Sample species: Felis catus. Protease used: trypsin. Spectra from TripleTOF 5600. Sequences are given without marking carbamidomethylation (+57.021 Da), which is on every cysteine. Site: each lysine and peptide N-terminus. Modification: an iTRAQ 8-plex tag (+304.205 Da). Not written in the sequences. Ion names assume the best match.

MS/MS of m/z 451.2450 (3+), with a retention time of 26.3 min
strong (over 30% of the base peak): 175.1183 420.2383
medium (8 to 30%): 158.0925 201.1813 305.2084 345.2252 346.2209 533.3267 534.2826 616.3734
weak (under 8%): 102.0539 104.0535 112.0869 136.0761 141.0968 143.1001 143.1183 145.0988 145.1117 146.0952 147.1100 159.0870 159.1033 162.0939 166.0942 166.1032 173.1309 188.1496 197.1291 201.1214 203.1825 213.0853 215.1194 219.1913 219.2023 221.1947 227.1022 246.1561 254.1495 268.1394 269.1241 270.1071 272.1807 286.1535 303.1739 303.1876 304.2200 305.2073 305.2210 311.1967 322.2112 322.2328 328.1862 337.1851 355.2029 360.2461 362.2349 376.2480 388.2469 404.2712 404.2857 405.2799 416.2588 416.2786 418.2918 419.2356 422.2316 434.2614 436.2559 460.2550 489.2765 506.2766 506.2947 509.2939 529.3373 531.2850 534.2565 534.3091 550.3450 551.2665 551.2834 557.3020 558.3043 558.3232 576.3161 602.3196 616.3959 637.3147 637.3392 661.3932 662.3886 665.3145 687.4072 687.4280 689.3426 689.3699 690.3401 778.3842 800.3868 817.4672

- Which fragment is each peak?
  {"y1 +R": 175.1183, "y2 +Q": 303.1739, "y3 +I": 416.2588, "y4 +L": 529.3373, "y5 +S": 616.3734, "y6 +A": 687.4072, "b1 +D": 420.2383, "b2 +N": 534.2826, "b3 +M": 665.3145, "y1-NH3": 158.0925, "y2-NH3": 286.1535, "a2": 506.2947, "a3": 637.3392, "immonium M": 104.0535, "immonium R-NH3": 112.0869, "whole tag": 305.2084}

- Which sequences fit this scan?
  DNMASLIQR (99%)